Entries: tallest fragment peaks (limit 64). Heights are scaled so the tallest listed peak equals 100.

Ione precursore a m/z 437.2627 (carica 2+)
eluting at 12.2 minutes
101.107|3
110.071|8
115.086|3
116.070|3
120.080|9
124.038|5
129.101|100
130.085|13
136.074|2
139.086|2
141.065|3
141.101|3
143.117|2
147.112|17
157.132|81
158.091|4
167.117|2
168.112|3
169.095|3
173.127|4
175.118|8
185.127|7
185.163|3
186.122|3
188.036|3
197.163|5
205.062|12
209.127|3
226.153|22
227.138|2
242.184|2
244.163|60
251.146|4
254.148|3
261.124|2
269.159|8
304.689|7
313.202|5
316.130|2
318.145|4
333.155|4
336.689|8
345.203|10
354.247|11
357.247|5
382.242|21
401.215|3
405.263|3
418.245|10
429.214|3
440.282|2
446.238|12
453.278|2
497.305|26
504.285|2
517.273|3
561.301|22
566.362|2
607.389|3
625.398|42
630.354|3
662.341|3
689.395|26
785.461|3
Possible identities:
  AIKGM(ox)LPK (99%)
Formula: C39H72N10O10S | Calculated monoisotopic mass: 872.5154 Da | Intensity explained: 74% | Cleavages seen: 6 of 7 | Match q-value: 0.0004 | From protein: Large ribosomal subunit protein uL13 (rplM, Q53874) | Protein's organism: Streptomyces coelicolor | Order taken from the database: A1-I2
Peak assignments:
101.107	imm K
129.101	y1-H2O
130.085	y1-NH3
147.112	y1
157.132	a2
167.117	b2-H2O
185.127	b2
226.153	y2-H2O
227.138	y2-NH3
244.163	y2
313.202	y6-CH4SO^2
318.145	internal GM(ox)L
333.155	internal KGM(ox)
336.689	y6-NH3^2
345.203	y6^2
357.247	y3
405.263	parent-CH4SO^2
440.282	y4-CH4SO
446.238	internal IKGM(ox)
453.278	b5-CH4SO
497.305	y5-CH4SO
504.285	y4
517.273	b5
561.301	y5
566.362	b6-CH4SO
625.398	y6-CH4SO
630.354	b6
689.395	y6

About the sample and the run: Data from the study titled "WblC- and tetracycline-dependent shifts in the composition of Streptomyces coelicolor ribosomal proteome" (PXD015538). Derived from Streptomyces coelicolor A3(2). Experimental condition: strain: A3(2); material: 70S ribosome fraction; genotype: wblC deletion mutant; treatment: tetracycline; dose: 0.25 µg/ml; time: 2 h. The enzyme used for digestion was trypsin. Mass spectrometer Q Exactive, fragmentation HCD.